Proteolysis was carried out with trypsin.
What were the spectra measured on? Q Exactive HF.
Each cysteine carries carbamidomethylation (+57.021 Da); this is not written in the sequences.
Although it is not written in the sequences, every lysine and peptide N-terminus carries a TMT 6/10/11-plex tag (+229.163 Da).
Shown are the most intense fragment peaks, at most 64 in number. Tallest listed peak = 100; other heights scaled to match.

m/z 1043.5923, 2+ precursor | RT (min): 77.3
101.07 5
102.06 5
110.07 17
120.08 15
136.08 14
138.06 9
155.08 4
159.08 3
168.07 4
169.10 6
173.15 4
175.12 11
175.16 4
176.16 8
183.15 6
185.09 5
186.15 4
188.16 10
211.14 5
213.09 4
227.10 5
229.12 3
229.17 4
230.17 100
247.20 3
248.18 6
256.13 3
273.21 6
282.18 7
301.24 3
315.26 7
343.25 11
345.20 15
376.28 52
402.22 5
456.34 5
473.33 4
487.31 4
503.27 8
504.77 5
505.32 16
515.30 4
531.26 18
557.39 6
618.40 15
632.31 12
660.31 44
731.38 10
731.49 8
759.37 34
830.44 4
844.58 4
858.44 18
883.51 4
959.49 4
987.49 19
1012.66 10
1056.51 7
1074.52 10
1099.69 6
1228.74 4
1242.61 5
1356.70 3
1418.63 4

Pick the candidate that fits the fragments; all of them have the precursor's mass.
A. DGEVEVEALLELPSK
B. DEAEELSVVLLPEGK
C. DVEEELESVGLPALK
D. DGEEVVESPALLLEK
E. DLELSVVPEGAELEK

Candidate D, DGEEVVESPALLLEK.

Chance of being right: 0.99
Assigned peaks:
376.28	y1
505.32	y2
618.40	y3
731.49	y4
844.58	y5
1012.66	y7
1099.69	y8
1228.74	y9
345.20	b1
402.22	b2
531.26	b3
660.31	b4
759.37	b5
858.44	b6
987.49	b7
1074.52	b8
1242.61	b10
487.31	y2-H2O
1056.51	b8-H2O
503.27	a3
632.31	a4
731.38	a5
830.44	a6
959.49	a7
169.10	internal PA
185.09	internal SP
229.12	internal EV
256.13	internal SPA
282.18	internal PAL
102.06	imm(E)
230.17	cleaved tag